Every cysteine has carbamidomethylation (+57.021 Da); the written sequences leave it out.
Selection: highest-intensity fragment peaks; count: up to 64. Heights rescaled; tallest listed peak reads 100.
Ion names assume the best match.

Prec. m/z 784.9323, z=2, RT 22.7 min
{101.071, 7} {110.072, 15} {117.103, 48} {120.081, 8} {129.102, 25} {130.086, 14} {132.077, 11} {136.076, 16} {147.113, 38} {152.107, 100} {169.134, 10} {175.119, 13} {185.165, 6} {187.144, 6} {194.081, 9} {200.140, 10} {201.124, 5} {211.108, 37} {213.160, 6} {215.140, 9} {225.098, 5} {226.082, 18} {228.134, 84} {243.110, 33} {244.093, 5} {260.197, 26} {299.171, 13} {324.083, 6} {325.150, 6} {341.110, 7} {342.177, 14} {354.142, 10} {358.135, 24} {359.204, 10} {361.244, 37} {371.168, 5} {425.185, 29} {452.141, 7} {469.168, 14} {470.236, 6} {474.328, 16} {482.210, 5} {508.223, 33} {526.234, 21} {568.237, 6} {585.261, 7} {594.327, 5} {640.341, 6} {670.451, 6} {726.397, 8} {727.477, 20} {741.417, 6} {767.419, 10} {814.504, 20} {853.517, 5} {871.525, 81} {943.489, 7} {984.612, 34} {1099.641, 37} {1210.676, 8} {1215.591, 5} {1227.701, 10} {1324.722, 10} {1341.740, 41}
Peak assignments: 147.11 = y1+, 260.20 = y2+, 361.24 = y3+, 474.33 = y4+, 670.45 = y5+, 727.48 = y6+, 814.50 = y7+, 871.53 = y8+, 984.61 = y9+, 1099.64 = y10+, 1227.70 = y11+, 1341.74 = y12+, 228.13 = b2+, 342.18 = b3+, 470.24 = b4+, 585.26 = b5+, 129.10 = y1-H2O+, 130.09 = y1-NH3+, 853.52 = y8-H2O+, 1210.68 = y11-NH3+, 1324.72 = y12-NH3+, 726.40 = y13-H2O++, 211.11 = b2-NH3+, 325.15 = b3-NH3+, 568.24 = b5-NH3+, 200.14 = a2+, 187.14 = internal LT-CO, 215.14 = internal LT, 243.11 = internal QN, 244.09 = internal QD, 358.14 = internal NQD, 371.17 = internal QNQ, 101.07 = imm(Q)
Best match: VQNQDLGSGK[+68.0262]LTLK - firm, 99%
Theoretical neutral mass: 1567.8570 Da
Bond coverage: 12 of 13
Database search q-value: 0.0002
Protein: Protein YdgA (ydgA, P77804)
Residues: 285-298
Taxon: Escherichia coli
Measured neutral mass: 1567.850 Da

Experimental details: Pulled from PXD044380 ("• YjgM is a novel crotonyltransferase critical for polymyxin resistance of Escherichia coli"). Species of origin: Escherichia coli. The study asks whether lysine crotonylation occurs in Escherichia coli and how the crotonyltransferase YjgM affects polymyxin resistance through crotonylation of PmrA. Crotonylated peptides were enriched from whole-cell protein digests and analysed by LC-MS/MS. Only one wild-type run is deposited here. The sample: material: whole-cell protein; genotype: wild type; extract: crotonyl-lysine peptide enrichment. For digestion, trypsin was used. MS/MS on Q Exactive, fragmentation by HCD.